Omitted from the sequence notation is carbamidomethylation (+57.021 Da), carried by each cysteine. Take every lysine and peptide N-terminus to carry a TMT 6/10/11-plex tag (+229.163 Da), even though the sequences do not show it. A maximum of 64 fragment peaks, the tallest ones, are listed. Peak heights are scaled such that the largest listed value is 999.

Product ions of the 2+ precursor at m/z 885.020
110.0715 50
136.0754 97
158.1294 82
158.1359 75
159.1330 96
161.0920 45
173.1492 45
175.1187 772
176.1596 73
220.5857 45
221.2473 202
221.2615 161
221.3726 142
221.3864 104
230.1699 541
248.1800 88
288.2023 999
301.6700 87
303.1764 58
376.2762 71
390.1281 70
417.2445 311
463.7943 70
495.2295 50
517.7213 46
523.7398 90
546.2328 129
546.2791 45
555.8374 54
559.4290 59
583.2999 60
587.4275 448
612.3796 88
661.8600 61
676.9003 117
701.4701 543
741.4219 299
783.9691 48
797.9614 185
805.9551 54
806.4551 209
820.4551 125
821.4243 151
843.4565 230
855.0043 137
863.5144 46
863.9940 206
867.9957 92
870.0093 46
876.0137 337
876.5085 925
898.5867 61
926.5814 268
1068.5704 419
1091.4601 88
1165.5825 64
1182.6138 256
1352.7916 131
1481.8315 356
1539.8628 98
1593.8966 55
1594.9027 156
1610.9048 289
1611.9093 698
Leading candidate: KNPQPSLEEIR, probability 0.99
PTMs: only the fixed ones; Calculated monoisotopic mass: 1768.0249 Da; Intensity explained: 62%; Bonds covered: 8 of 10; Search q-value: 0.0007
Fragment assignments:
175.12  y1
230.17  tag ion
288.20  y2
417.24  y3
555.84  b6(2+)
559.43  a1
583.30  y10-NH3(2+)
587.43  b1
612.38  b7(2+)
676.90  b8(2+)
701.47  b2
741.42  b9(2+)
797.96  b10(2+)
843.46  y7
876.01  precursor-H2O(2+)
876.51  precursor-NH3(2+)
898.59  a4
926.58  b4
1068.57  y9
1165.58  y10-NH3
1182.61  y10
1352.79  b8
1481.83  b9

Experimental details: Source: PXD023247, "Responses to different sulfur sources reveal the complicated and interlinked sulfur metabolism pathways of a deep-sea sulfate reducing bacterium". Material from Oceanidesulfovibrio marinus was analysed. Conditions of this sample: run type: fraction series; strain: CS1; material: cells. The enzyme used for digestion was trypsin. Precursors were fragmented using HCD; instrument: Q Exactive Plus.